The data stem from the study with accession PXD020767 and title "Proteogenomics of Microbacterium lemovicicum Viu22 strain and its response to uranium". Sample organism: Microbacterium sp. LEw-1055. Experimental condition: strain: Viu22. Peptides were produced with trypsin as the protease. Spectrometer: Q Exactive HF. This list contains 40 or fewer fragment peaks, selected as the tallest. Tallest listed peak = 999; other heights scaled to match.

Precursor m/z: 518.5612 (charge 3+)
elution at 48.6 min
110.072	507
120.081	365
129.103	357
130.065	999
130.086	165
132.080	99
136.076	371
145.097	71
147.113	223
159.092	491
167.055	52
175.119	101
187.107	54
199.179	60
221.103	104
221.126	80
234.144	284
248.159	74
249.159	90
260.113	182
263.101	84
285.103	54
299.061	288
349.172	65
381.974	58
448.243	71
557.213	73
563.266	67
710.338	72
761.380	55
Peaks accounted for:
y(1) +K	147.11
y(2) +S	234.14
y(3) +D	349.17
y(4) +V	448.24
y(5) +D	563.27
y(6) +F	710.34
b(2) +HM[Oxidation]	285.10
b(5) +GTN	557.21
y(1)-H2O	129.10
y(1)-NH3	130.09
b(2)-CH4SO	221.10
internal FD	263.10
Imm-H	110.07
Imm-F	120.08
Imm-W	159.09
Leading candidate: HM[Oxidation]GTNWTFDVDSK, probability 98%
Molecular formula: C67H96N18O23S; Calculated monoisotopic mass: 1552.6616 Da; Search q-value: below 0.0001; Measured neutral mass: 1552.662 Da